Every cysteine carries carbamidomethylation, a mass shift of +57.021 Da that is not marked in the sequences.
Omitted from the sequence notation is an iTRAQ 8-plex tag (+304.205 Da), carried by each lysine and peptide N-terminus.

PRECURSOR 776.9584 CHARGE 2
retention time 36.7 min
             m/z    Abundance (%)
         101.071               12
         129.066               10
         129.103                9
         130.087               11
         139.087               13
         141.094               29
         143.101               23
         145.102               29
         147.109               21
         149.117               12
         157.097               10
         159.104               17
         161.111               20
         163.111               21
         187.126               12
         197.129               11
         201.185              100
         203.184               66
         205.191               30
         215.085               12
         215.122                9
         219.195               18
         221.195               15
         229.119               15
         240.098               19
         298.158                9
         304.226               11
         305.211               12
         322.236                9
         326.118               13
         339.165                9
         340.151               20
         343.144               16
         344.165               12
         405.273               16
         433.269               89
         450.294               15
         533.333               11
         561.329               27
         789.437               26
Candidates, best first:
#1 QQLDAIEK (confidence 0.90)
PTMs: only the fixed ones
Elemental formula: C54[13C]14H117N17[15N]2O21
Precursor mass error: -3.8 ppm
Bonds covered: 3 of 7
Precursor neutral mass: 1551.902 Da
Peak annotations: 101.07 [Q immonium], 305.21 [intact tag], 405.27 [a1], 433.27 [b1], 533.33 [a2], 561.33 [b2], 789.44 [b4]

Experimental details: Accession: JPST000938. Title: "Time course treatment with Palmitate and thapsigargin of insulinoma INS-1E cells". The origin of the sample is Rattus rattus. Sample details: material: INS-1E insulinoma cells; strain: INS-1E. Protease for the digest: trypsin. Peptides were fragmented with HCD and the spectra were recorded on LTQ Orbitrap Velos.